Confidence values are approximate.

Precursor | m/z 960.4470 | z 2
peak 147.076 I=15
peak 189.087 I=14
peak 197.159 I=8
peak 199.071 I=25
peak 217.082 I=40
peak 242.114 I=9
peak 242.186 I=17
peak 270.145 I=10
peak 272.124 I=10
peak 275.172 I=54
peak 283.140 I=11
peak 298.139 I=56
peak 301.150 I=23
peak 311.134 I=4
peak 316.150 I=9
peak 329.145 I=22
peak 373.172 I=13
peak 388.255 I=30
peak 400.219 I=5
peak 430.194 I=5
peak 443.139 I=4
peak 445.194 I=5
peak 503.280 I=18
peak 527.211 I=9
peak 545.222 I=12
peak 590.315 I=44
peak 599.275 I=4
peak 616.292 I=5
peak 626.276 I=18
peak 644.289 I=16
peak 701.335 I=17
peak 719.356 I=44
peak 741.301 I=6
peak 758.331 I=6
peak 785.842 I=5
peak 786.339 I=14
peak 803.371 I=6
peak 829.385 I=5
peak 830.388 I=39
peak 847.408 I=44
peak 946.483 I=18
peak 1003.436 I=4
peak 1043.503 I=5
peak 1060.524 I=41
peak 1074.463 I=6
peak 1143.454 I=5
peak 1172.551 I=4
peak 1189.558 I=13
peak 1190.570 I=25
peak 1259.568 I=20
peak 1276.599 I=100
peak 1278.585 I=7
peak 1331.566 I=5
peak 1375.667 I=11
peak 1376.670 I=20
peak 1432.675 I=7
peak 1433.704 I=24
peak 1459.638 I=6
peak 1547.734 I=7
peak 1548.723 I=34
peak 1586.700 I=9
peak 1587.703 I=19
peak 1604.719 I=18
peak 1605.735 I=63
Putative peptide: DTVGN[Deamidated]GVSENVQESDLKQ
Chance of being right: 98%
PTMs: deamidation on N5
Elemental formula: C77H126N22O35
Monoisotopic mass: 1918.8756 Da
Error: +2.0 ppm
Backbone bonds with an ion: 15 of 17
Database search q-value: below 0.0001
Order not shown by the fragments: D1-T2, N5-G6
Labelled peaks:
y1	147.076
a2	189.087
b2-H2O	199.071
b2	217.082
int. LK	242.186
int. VGN[Deamidated]	272.124
y2	275.172
b3-H2O	298.139
b3	316.150
int. VGN[Deamidated]G	329.145
b4	373.172
y3	388.255
int. VSEN	430.194
int. ESDL	445.194
y4	503.280
b6-H2O	527.211
b6	545.222
y5	590.315
a7	616.292
b7-H2O	626.276
b7	644.289
y6	719.356
y7-NH3	830.388
y7	847.408
y8	946.483
y9-NH3	1043.503
y9	1060.524
y10-NH3	1172.551
y10	1189.558
y11-NH3	1259.568
y11	1276.599
y12	1375.667
y15-NH3	1587.703

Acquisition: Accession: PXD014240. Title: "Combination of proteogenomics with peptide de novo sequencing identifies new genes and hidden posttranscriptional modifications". Taxonomy: Sordaria macrospora. Experimental condition: strain: R19027 (wild type); genotype: wild type; genome: PRJNA391581; material: mycelium; time: 7 days; medium: BMM liquid medium; method: trypsin digestion, pH 8. Digestion protease: trypsin.